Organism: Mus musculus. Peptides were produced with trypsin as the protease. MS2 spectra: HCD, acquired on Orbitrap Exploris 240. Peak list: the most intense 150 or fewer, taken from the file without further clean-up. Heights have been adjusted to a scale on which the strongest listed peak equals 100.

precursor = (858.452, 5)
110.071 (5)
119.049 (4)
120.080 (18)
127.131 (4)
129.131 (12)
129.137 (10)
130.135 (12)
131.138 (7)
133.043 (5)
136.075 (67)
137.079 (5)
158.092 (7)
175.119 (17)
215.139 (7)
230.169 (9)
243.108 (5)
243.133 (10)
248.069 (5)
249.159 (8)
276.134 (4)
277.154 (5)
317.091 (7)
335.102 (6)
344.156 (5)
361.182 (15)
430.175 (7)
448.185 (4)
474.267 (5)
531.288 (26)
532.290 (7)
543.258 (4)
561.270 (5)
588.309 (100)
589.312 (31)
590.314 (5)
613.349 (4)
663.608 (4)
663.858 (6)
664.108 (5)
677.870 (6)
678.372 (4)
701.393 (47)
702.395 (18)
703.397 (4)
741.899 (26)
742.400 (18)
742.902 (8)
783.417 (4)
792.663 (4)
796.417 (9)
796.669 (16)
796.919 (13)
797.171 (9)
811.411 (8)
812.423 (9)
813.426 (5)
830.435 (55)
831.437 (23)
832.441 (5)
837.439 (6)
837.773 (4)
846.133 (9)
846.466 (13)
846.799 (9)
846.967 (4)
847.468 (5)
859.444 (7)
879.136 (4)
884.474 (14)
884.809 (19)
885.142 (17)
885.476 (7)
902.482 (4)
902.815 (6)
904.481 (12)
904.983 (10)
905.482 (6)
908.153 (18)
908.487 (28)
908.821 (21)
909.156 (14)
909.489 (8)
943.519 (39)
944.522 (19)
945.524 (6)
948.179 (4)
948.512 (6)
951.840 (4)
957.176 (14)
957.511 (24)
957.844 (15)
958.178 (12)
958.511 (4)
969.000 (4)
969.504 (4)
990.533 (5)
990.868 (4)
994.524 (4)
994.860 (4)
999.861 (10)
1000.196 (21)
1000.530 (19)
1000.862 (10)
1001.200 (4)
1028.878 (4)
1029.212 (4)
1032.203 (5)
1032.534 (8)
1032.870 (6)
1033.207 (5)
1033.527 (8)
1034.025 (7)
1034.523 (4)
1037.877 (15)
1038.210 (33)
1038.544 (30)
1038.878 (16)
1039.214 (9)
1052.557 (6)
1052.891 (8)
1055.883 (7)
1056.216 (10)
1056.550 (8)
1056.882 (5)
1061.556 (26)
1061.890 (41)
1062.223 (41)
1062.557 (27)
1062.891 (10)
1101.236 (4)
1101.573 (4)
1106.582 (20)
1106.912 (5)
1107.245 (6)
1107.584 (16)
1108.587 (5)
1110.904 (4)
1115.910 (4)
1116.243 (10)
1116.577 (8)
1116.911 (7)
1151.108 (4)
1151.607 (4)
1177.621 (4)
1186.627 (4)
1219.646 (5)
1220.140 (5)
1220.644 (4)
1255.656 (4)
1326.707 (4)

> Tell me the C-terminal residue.
It is arginine (R).

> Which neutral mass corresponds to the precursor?
Neutral mass: 4287.224 Da; formula: (m/z − 1.00728) × 5.

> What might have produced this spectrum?
C(cam)SSILLHGK(tmt)EQPLDEELK(tmt)DAFQNAYLELGGLGER
Match confidence: firm

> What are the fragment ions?
  110.071 immonium H
  120.080 immonium F
  127.131 reporter
  129.131 reporter
  129.137 reporter
  130.135 reporter
  131.138 reporter
  133.043 a1
  136.075 immonium Y
  137.079 immonium Y 13C
  158.092 y1-NH3
  175.119 y1
  215.139 internal EL-CO
  230.169 whole tag
  243.108 internal QN
  243.133 internal EL
  248.069 b2
  249.159 internal YL-CO
  276.134 internal FQ
  277.154 internal YL
  317.091 b3-H2O
  335.102 b3
  344.156 y3-NH3
  361.182 y3
  430.175 b4-H2O
  448.185 b4
  474.267 y4
  531.288 y5
  532.290 y5 13C
  543.258 b5-H2O
  561.270 b5
  588.309 y6
  589.312 y6 13C
  590.314 y6 13C2
  613.349 b9^2
  677.870 b10^2
  678.372 b10^2 13C
  701.393 y7
  702.395 y7 13C
  703.397 y7 13C2
  741.899 b11^2
  742.400 b11^2 13C
  742.902 b11^2 13C2
  783.417 a7
  811.411 b7
  812.423 y8-H2O
  813.426 y8-H2O 13C
  830.435 y8
  831.437 y8 13C
  832.441 y8 13C2
  846.133 b18^3
  846.466 b18^3 13C
  846.799 b18^3 13C2
  884.474 b19^3
  884.809 b19^3 13C
  885.142 b19^3 13C2
  885.476 b19^3 13C3
  904.481 b14^2
  904.983 b14^2 13C
  905.482 b14^2 13C2
  908.153 b20^3
  908.487 b20^3 13C
  908.821 b20^3 13C2
  909.156 b20^3 13C3
  943.519 y9
  944.522 y9 13C
  945.524 y9 13C2
  957.176 b21^3
  957.511 b21^3 13C
  957.844 b21^3 13C2
  958.178 b21^3 13C3
  969.000 b15^2
  969.504 b15^2 13C
  999.861 b22^3
  1000.196 b22^3 13C
  1000.530 b22^3 13C2
  1000.862 b22^3 13C3
  1037.877 b23^3
  1038.210 b23^3 13C
  1038.544 b23^3 13C2
  1038.878 b23^3 13C3
  1061.556 b24^3
  1061.890 b24^3 13C
  1062.223 b24^3 13C2
  1062.557 b24^3 13C3
  1106.582 y10
  1107.584 y10 13C
  1108.587 y10 13C2
  1115.910 b25^3
  1116.243 b25^3 13C
  1116.577 b25^3 13C2
  1116.911 b25^3 13C3
  1177.621 y11

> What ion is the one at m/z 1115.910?
The ion observed at m/z 1115.910 is b25^3. It represents the first 25 residues (CSSILLHGKEQPLDEELKDAFQNAY), charge 3+.

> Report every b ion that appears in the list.
b2, b3, b4, b5, b7, b9, b10, b11, b14, b15, b18, b19, b20, b21, b22, b23, b24 and b25.

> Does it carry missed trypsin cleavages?
It contains 2, located after K9 and K18.

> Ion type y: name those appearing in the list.
y1, y3, y4, y5, y6, y7, y8, y9, y10 and y11.